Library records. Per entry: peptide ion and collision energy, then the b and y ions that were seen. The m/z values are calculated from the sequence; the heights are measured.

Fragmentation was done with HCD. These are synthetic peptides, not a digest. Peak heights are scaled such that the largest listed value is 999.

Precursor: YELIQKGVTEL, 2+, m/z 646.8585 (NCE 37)
132.1019(135) y1, 261.1445(25) y2, 293.1132(999) b2, 362.1922(45) y3, 406.1973(258) b3, 519.2813(24) b4
646.3770(216) y6, 774.4356(70) y7, 775.4349(27) b6, 832.4564(77) b7, 887.5197(68) y8, 931.5247(24) b8
1000.6037(48) y9

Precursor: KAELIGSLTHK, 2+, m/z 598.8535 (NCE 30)
147.1128(210) y1, 200.1394(207) b2, 284.1717(372) y2, 329.1819(193) b3, 385.2194(160) y3, 434.7662(18) y8²⁺
442.2660(311) b4, 498.3035(23) y4, 499.2875(34) y9²⁺, 525.8007(143) b10²⁺, 534.8060(327) y10²⁺, 555.3501(289) b5
585.3355(123) y5, 612.3715(30) b6, 642.3569(999) y6, 699.4036(29) b7, 755.4410(559) y7, 812.4876(80) b8
868.5251(375) y8, 913.5353(243) b9, 997.5677(543) y9, 1050.5942(214) b10, 1068.6047(617) y10

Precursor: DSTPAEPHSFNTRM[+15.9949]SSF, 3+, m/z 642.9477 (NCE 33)
166.0863(348) y1, 203.0663(254) b2, 253.1183(81) y2, 304.1139(25) b3, 322.1471(50) y5²⁺, 340.1503(15) y3
615.2720(299) y10²⁺, 663.7984(999) y11²⁺, 720.8287(41) b13²⁺, 728.3197(81) y12²⁺, 744.3345(59) y6, 763.8383(269) y13²⁺
812.3646(859) y14²⁺, 858.3774(134) y7, 862.8885(55) y15²⁺, 1005.4459(84) y8, 1092.4779(223) y9, 1229.5367(33) y10
1326.5896(54) y11

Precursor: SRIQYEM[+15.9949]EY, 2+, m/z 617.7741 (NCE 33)
182.0812(451) y1, 244.1404(160) b2, 311.1237(48) y2, 324.6768(25) b5²⁺, 357.2245(101) b3, 389.1981(63) b6²⁺
458.1591(110) y3, 462.7158(37) b7²⁺, 485.2831(643) b4, 648.3464(455) b5, 777.3890(999) b6, 924.4244(439) b7
1053.4669(223) b8

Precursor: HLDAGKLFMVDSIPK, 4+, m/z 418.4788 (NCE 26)
147.1128(348) y1, 219.1108(84) b4²⁺, 244.1656(999) y2, 251.1503(203) b2, 357.2496(68) y3, 366.1772(77) b3
368.2110(32) b7²⁺, 437.2143(32) b4, 441.7452(604) b8²⁺, 444.2816(156) y4, 507.2655(347) b9²⁺, 556.7997(85) b10²⁺
559.3086(491) y5, 614.3132(37) b11²⁺, 622.3307(110) b6, 658.3770(131) y6, 735.4148(37) b7

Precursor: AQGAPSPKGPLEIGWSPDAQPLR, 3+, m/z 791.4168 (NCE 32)
175.1190(74) y1, 200.1030(365) b2, 257.1244(601) b3, 328.1616(243) b4, 385.2558(260) y3, 398.7192(292) y7²⁺
442.2352(88) y8²⁺, 512.2463(21) b6, 513.3143(68) y4, 567.3011(53) b12²⁺, 584.3515(495) y5, 699.3784(157) y6
737.3940(19) b8, 788.9095(39) b16²⁺, 794.4155(34) b9, 796.4312(999) y7, 882.4756(27) y16²⁺, 883.4632(576) y8
931.0020(225) y17²⁺, 974.5180(45) y18²⁺, 1004.5524(29) b11, 1023.0444(315) y19²⁺, 1069.5425(207) y9, 1087.0736(198) y21²⁺
1126.5640(442) y10, 1133.5950(133) b12, 1239.6481(85) y11, 1246.6790(43) b13, 1303.7004(121) b14, 1368.6907(30) y12
1578.8275(53) y14, 1635.8489(98) y15

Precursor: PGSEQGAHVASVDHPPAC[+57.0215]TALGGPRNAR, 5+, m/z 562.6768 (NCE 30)
155.0815(66) b2, 175.1190(27) y1, 242.1135(26) b3, 364.2015(8) y7²⁺, 371.1561(34) b4, 382.6697(192) b8²⁺
432.2039(44) b9²⁺, 447.5666(138) y13³⁺, 456.2621(9) y9²⁺, 458.2129(40) b14³⁺, 467.7225(41) b10²⁺, 479.9175(999) y14³⁺
490.5638(10) b15³⁺, 499.2147(16) b5, 506.7859(22) y10²⁺, 511.2385(34) b11²⁺, 525.6038(57) y15³⁺, 556.2361(11) b6
560.7727(7) b12²⁺, 563.9461(10) y16³⁺, 586.8013(94) y11²⁺, 596.9689(9) y17³⁺, 618.2862(144) b13²⁺, 622.3198(124) y12²⁺
625.9796(63) y18³⁺, 627.2733(70) b7, 649.6586(267) y19³⁺, 670.8463(675) y13²⁺, 682.6815(119) y20³⁺, 686.8157(68) b14²⁺
719.3726(505) y14²⁺, 728.3677(48) y21³⁺, 752.0468(12) y22³⁺, 764.3322(69) b8, 771.0540(35) y23³⁺, 787.9020(56) y15²⁺
813.7401(7) y24³⁺, 845.4155(25) y16²⁺, 863.4006(17) b9, 885.7650(6) y26³⁺, 894.9498(10) y17²⁺, 934.4377(14) b10
938.4658(14) y18²⁺, 973.9843(29) y19²⁺, 985.4447(8) b20²⁺, 1021.4697(7) b11, 1120.5382(12) b12, 1235.5651(66) b13

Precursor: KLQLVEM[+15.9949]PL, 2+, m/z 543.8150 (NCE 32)
132.1019(8) y1, 229.1547(999) y2, 242.1863(70) b2, 291.7023(9) b5²⁺, 356.2236(18) b6²⁺, 370.2449(59) b3
376.1901(31) y3, 429.7413(35) b7²⁺, 483.3289(73) b4, 505.2327(6) y4, 582.3973(142) b5, 711.4399(163) b6
858.4753(237) b7

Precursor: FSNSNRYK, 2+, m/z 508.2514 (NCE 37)
147.1128(228) y1, 235.1077(199) b2, 310.1761(43) y2, 334.1797(42) y5²⁺, 391.2012(128) y6²⁺, 434.7172(309) y7²⁺
580.3202(202) y4, 667.3522(589) y5, 706.3267(127) b6, 781.3951(822) y6, 868.4272(999) y7

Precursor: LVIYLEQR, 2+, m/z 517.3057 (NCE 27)
175.1190(69) y1, 213.1598(728) b2, 303.1775(76) y2, 326.2438(133) b3, 354.6874(20) y5²⁺, 411.2294(194) y6²⁺
432.2201(131) y3, 489.3072(37) b4, 545.3042(403) y4, 708.3675(692) y5, 821.4516(999) y6, 920.5200(70) y7

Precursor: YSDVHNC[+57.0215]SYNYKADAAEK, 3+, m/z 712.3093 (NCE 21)
147.1128(202) y1, 251.1026(89) b2, 366.1296(233) b3, 418.2296(270) y4, 465.1980(162) b4, 505.2511(103) y9²⁺
602.2569(245) b5, 604.2937(123) y6, 620.7380(159) b10²⁺, 710.3141(228) y12²⁺, 732.3887(144) y7, 767.3356(540) y13²⁺
835.8650(999) y14²⁺, 859.3492(310) b14²⁺, 885.3992(260) y15²⁺, 942.9127(330) y16²⁺, 986.4287(121) y17²⁺, 994.9076(342) b17²⁺